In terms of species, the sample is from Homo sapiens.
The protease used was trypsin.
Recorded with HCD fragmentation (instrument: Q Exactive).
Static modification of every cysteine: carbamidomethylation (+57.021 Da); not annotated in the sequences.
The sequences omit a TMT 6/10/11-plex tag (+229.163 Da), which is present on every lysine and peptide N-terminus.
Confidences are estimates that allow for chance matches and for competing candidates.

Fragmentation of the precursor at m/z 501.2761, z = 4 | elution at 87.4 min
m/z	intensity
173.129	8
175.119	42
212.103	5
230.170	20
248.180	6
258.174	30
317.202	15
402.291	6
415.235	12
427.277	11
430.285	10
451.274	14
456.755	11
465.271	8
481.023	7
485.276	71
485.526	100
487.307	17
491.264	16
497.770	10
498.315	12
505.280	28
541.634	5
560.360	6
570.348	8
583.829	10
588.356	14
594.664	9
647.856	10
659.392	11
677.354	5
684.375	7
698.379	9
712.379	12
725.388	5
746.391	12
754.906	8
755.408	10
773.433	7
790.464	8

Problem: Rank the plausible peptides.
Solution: SIGTANRPM(+15.99)GAGEALRR, probability 99%

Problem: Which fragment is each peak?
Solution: y1 = 175.119, whole tag = 230.170, y4^2+ = 258.174, b1 = 317.202, a2 = 402.291, y8^2+ = 415.235, y3-NH3 = 427.277, b2 = 430.285, b7-NH3^2+ = 456.755, b7^2+ = 465.271, p-CH4SO^4+ = 485.276, p-CH4SO^4+ M+1 = 485.526, b3 = 487.307, y4-NH3 = 498.315, b8-NH3^2+ = 505.280, a4 = 560.360, b4-H2O = 570.348, b4 = 588.356, b5 = 659.392, y6-NH3 = 684.375, y7-NH3 = 755.408, b6 = 773.433

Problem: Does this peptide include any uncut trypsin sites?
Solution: No cut occurred after R16, so the count is 1.

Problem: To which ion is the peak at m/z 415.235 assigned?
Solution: The m/z 415.235 peak is y8^2+, meaning the last 8 residues (GAGEALRR), charge 2+.